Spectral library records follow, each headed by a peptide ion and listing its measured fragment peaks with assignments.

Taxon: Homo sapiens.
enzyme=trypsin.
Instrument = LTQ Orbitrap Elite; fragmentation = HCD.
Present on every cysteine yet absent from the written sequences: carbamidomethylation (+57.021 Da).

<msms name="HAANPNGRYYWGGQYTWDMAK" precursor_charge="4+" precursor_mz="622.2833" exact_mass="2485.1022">
<peaks>
<Peak x="120.080" I="7"/>
<Peak x="129.066" I="14"/>
<Peak x="129.102" I="15" label="y1-H2O"/>
<Peak x="130.065" I="47"/>
<Peak x="130.085" I="10" label="y1-NH3"/>
<Peak x="136.075" I="100" label="imm. Y"/>
<Peak x="147.113" I="18" label="y1"/>
<Peak x="159.091" I="56" label="imm. W"/>
<Peak x="181.108" I="25" label="a2"/>
<Peak x="186.087" I="8" label="internal AN"/>
<Peak x="187.086" I="9"/>
<Peak x="209.103" I="62" label="b2"/>
<Peak x="218.151" I="16" label="y2"/>
<Peak x="237.125" I="9" label="internal YT-CO"/>
<Peak x="262.129" I="14" label="b3-H2O"/>
<Peak x="265.119" I="6" label="internal YT"/>
<Peak x="280.138" I="8" label="b3"/>
<Peak x="302.115" I="7" label="internal WD"/>
<Peak x="304.130" I="7"/>
<Peak x="322.679" I="6"/>
<Peak x="349.192" I="15" label="y3"/>
<Peak x="372.239" I="7"/>
<Peak x="394.181" I="26" label="b4"/>
<Peak x="403.160" I="16" label="internal TWD"/>
<Peak x="404.158" I="6"/>
<Peak x="444.861" I="7"/>
<Peak x="463.218" I="8" label="b12+++"/>
<Peak x="464.217" I="35" label="y4"/>
<Peak x="491.235" I="8" label="b5"/>
<Peak x="491.738" I="8"/>
<Peak x="541.882" I="8"/>
<Peak x="558.766" I="15"/>
<Peak x="564.254" I="8" label="b10-NH3++"/>
<Peak x="566.225" I="10" label="internal YTWD"/>
<Peak x="572.768" I="43" label="b10++"/>
<Peak x="573.261" I="30"/>
<Peak x="606.674" I="6"/>
<Peak x="616.794" I="8"/>
<Peak x="629.790" I="32"/>
<Peak x="650.293" I="43" label="y5"/>
<Peak x="651.807" I="13"/>
<Peak x="665.809" I="13" label="b11++"/>
<Peak x="666.304" I="19" label="b11++ isotope"/>
<Peak x="685.795" I="8" label="b12-NH3++"/>
<Peak x="686.314" I="8"/>
<Peak x="694.317" I="26" label="b12++"/>
<Peak x="714.321" I="7" label="b13-NH3++"/>
<Peak x="722.827" I="26" label="b13++"/>
<Peak x="724.841" I="6"/>
<Peak x="731.354" I="11"/>
<Peak x="751.346" I="59" label="y6"/>
<Peak x="752.337" I="24"/>
<Peak x="759.388" I="7"/>
<Peak x="772.865" I="12"/>
<Peak x="786.852" I="22" label="b14++"/>
<Peak x="868.397" I="7" label="b15++"/>
<Peak x="914.394" I="37" label="y7"/>
<Peak x="915.410" I="23"/>
<Peak x="1139.505" I="8" label="y19++"/>
<Peak x="1151.567" I="8"/>
<Peak x="1179.539" I="10"/>
<Peak x="1364.634" I="10"/>
<Peak x="1536.756" I="7"/>
</peaks>
</msms>
Estimated confidence: very strong, 99%

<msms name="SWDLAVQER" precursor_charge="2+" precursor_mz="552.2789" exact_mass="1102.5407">
<peaks>
<Peak x="120.081" I="13"/>
<Peak x="129.102" I="10"/>
<Peak x="130.065" I="12"/>
<Peak x="130.086" I="6"/>
<Peak x="132.081" I="18"/>
<Peak x="136.075" I="8"/>
<Peak x="143.081" I="5"/>
<Peak x="143.118" I="8" label="internal AV-CO"/>
<Peak x="147.113" I="10"/>
<Peak x="159.092" I="16" label="imm. W"/>
<Peak x="161.092" I="16"/>
<Peak x="170.060" I="4"/>
<Peak x="171.076" I="4"/>
<Peak x="171.112" I="6" label="internal AV"/>
<Peak x="173.128" I="13"/>
<Peak x="175.119" I="12" label="y1"/>
<Peak x="183.112" I="4"/>
<Peak x="187.087" I="21"/>
<Peak x="189.087" I="12"/>
<Peak x="200.139" I="20" label="internal VQ-CO"/>
<Peak x="201.123" I="6"/>
<Peak x="204.134" I="5"/>
<Peak x="228.134" I="6" label="internal VQ"/>
<Peak x="242.149" I="4"/>
<Peak x="244.092" I="3"/>
<Peak x="245.185" I="4"/>
<Peak x="246.123" I="60" label="a2"/>
<Peak x="257.160" I="5"/>
<Peak x="258.144" I="10"/>
<Peak x="272.088" I="4"/>
<Peak x="274.118" I="28" label="b2"/>
<Peak x="275.170" I="10"/>
<Peak x="284.161" I="4"/>
<Peak x="285.087" I="4"/>
<Peak x="300.156" I="4" label="internal DLA"/>
<Peak x="302.113" I="10" label="internal WD"/>
<Peak x="331.170" I="10"/>
<Peak x="345.166" I="7"/>
<Peak x="374.240" I="7"/>
<Peak x="389.145" I="30" label="b3"/>
<Peak x="401.708" I="4"/>
<Peak x="415.193" I="4" label="y3-NH3"/>
<Peak x="430.170" I="6"/>
<Peak x="432.220" I="10" label="y3"/>
<Peak x="493.206" I="7"/>
<Peak x="500.245" I="4" label="y8-NH3++"/>
<Peak x="529.240" I="3"/>
<Peak x="531.287" I="27" label="y4"/>
<Peak x="560.318" I="8"/>
<Peak x="602.325" I="48" label="y5"/>
<Peak x="675.347" I="14"/>
<Peak x="689.319" I="7"/>
<Peak x="715.408" I="41" label="y6"/>
<Peak x="746.450" I="3"/>
<Peak x="785.382" I="5"/>
<Peak x="786.383" I="12"/>
<Peak x="803.404" I="27"/>
<Peak x="812.419" I="4" label="y7-H2O"/>
<Peak x="813.418" I="5"/>
<Peak x="830.436" I="100" label="y7"/>
<Peak x="858.474" I="3"/>
<Peak x="916.492" I="12"/>
<Peak x="933.493" I="5"/>
<Peak x="1003.513" I="5"/>
</peaks>
</msms>
Estimated confidence: very strong, 99%

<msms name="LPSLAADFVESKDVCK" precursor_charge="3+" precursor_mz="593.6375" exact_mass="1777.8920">
<peaks>
<Peak x="120.081" I="55" label="imm. F"/>
<Peak x="129.102" I="22" label="y1-H2O"/>
<Peak x="130.086" I="8" label="y1-NH3"/>
<Peak x="147.112" I="20" label="y1"/>
<Peak x="157.097" I="32" label="internal PS-CO"/>
<Peak x="167.081" I="18" label="internal PS-H2O"/>
<Peak x="169.133" I="7"/>
<Peak x="173.128" I="53" label="internal SL-CO"/>
<Peak x="183.149" I="33" label="a2"/>
<Peak x="185.092" I="36" label="internal PS"/>
<Peak x="185.128" I="7" label="internal LA"/>
<Peak x="201.124" I="37" label="internal SL"/>
<Peak x="211.144" I="23" label="b2"/>
<Peak x="219.150" I="6"/>
<Peak x="258.107" I="16" label="internal AAD"/>
<Peak x="272.159" I="30" label="internal SLA"/>
<Peak x="280.166" I="32" label="b3-H2O"/>
<Peak x="298.177" I="31" label="b3"/>
<Peak x="307.143" I="45" label="y2"/>
<Peak x="334.141" I="9" label="internal ADF"/>
<Peak x="343.193" I="6"/>
<Peak x="368.687" I="14" label="y6++"/>
<Peak x="369.209" I="17"/>
<Peak x="371.192" I="9" label="internal LAAD"/>
<Peak x="377.178" I="7"/>
<Peak x="406.215" I="25" label="y3"/>
<Peak x="424.202" I="13" label="y7-H2O++"/>
<Peak x="433.207" I="8" label="y7++"/>
<Peak x="458.222" I="6"/>
<Peak x="482.738" I="8" label="y8++"/>
<Peak x="503.229" I="7" label="y4-H2O"/>
<Peak x="504.240" I="8"/>
<Peak x="521.239" I="32" label="y4"/>
<Peak x="537.264" I="11"/>
<Peak x="555.275" I="32" label="internal PSLAAD"/>
<Peak x="555.943" I="46" label="y15+++"/>
<Peak x="556.277" I="76" label="y9++"/>
<Peak x="559.276" I="11"/>
<Peak x="587.282" I="8"/>
<Peak x="613.789" I="17" label="y10++"/>
<Peak x="631.311" I="10" label="y5-H2O"/>
<Peak x="649.311" I="53" label="y11++"/>
<Peak x="649.805" I="25"/>
<Peak x="668.358" I="20" label="b7"/>
<Peak x="684.827" I="56" label="y12++"/>
<Peak x="702.342" I="19"/>
<Peak x="718.366" I="6" label="y6-H2O"/>
<Peak x="719.313" I="9"/>
<Peak x="736.365" I="52" label="y6"/>
<Peak x="741.365" I="33" label="y13++"/>
<Peak x="775.886" I="7" label="y14-H2O++"/>
<Peak x="784.882" I="56" label="y14++"/>
<Peak x="815.419" I="9" label="b8"/>
<Peak x="833.407" I="18" label="y15++"/>
<Peak x="834.422" I="8"/>
<Peak x="847.399" I="19" label="y7-H2O"/>
<Peak x="865.406" I="100" label="y7"/>
<Peak x="892.417" I="7"/>
<Peak x="963.449" I="7"/>
<Peak x="964.477" I="45" label="y8"/>
<Peak x="1111.537" I="29" label="y9"/>
<Peak x="1226.578" I="33" label="y10"/>
<Peak x="1297.616" I="23" label="y11"/>
<Peak x="1368.645" I="20" label="y12"/>
</peaks>
</msms>
Estimated confidence: very strong, 99%

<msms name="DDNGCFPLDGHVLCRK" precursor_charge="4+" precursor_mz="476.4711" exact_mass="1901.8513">
<peaks>
<Peak x="120.081" I="100" label="imm. F"/>
<Peak x="126.753" I="5"/>
<Peak x="129.102" I="6" label="y1-H2O"/>
<Peak x="130.086" I="5" label="y1-NH3"/>
<Peak x="136.075" I="10"/>
<Peak x="136.352" I="5"/>
<Peak x="170.060" I="5"/>
<Peak x="183.149" I="13"/>
<Peak x="195.087" I="7" label="internal GH"/>
<Peak x="203.067" I="6" label="a2"/>
<Peak x="231.061" I="11" label="b2"/>
<Peak x="248.926" I="5"/>
<Peak x="310.114" I="7" label="internal DGH"/>
<Peak x="315.095" I="5"/>
<Peak x="326.170" I="6" label="internal PLD"/>
<Peak x="398.885" I="12" label="y10+++"/>
<Peak x="401.884" I="5"/>
<Peak x="402.124" I="7" label="b4"/>
<Peak x="419.151" I="10"/>
<Peak x="435.241" I="9" label="y7++"/>
<Peak x="436.766" I="10"/>
<Peak x="437.275" I="7"/>
<Peak x="448.235" I="5"/>
<Peak x="463.241" I="8" label="y3"/>
<Peak x="492.752" I="14" label="y8++"/>
<Peak x="520.247" I="7" label="internal PLDGH"/>
<Peak x="534.280" I="8"/>
<Peak x="549.297" I="16" label="y9++"/>
<Peak x="561.320" I="6"/>
<Peak x="562.156" I="6" label="b5"/>
<Peak x="576.328" I="19" label="y4"/>
<Peak x="597.825" I="50" label="y10++"/>
<Peak x="619.310" I="6"/>
<Peak x="645.759" I="5"/>
<Peak x="671.363" I="7" label="y11++"/>
<Peak x="675.397" I="14" label="y5"/>
<Peak x="740.669" I="5"/>
<Peak x="869.471" I="11" label="y7"/>
<Peak x="892.385" I="5"/>
<Peak x="984.516" I="11" label="y8"/>
</peaks>
</msms>
Estimated confidence: very strong, 99%

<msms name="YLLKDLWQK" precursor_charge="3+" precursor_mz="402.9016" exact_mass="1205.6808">
<peaks>
<Peak x="120.081" I="5"/>
<Peak x="120.517" I="2"/>
<Peak x="129.102" I="41" label="y1-H2O"/>
<Peak x="130.065" I="5"/>
<Peak x="130.086" I="4" label="y1-NH3"/>
<Peak x="136.076" I="100" label="imm. Y"/>
<Peak x="147.044" I="7"/>
<Peak x="147.113" I="5" label="y1"/>
<Peak x="159.091" I="12" label="imm. W"/>
<Peak x="195.112" I="2"/>
<Peak x="199.180" I="9" label="internal LL-CO"/>
<Peak x="227.176" I="3" label="internal LL"/>
<Peak x="249.160" I="15" label="a2"/>
<Peak x="257.161" I="6" label="y2-H2O"/>
<Peak x="258.144" I="6" label="y2-NH3"/>
<Peak x="275.172" I="3" label="y2"/>
<Peak x="277.151" I="2" label="b2"/>
<Peak x="315.145" I="5" label="internal WQ"/>
<Peak x="354.348" I="2"/>
<Peak x="357.216" I="5" label="internal LKD"/>
<Peak x="385.217" I="2"/>
<Peak x="400.720" I="5" label="y6-NH3++"/>
<Peak x="409.231" I="7" label="y6++"/>
<Peak x="415.199" I="3" label="internal DLW"/>
<Peak x="461.250" I="6" label="y3"/>
<Peak x="465.773" I="10" label="y7++"/>
<Peak x="522.321" I="3" label="y8++"/>
<Peak x="543.286" I="4"/>
<Peak x="544.298" I="3"/>
<Peak x="574.331" I="5" label="y4"/>
<Peak x="672.333" I="3" label="y5-NH3"/>
<Peak x="689.361" I="19" label="y5"/>
<Peak x="768.595" I="2"/>
<Peak x="800.416" I="2"/>
<Peak x="817.456" I="15" label="y6"/>
<Peak x="930.540" I="3" label="y7"/>
</peaks>
</msms>
Estimated confidence: very strong, 99%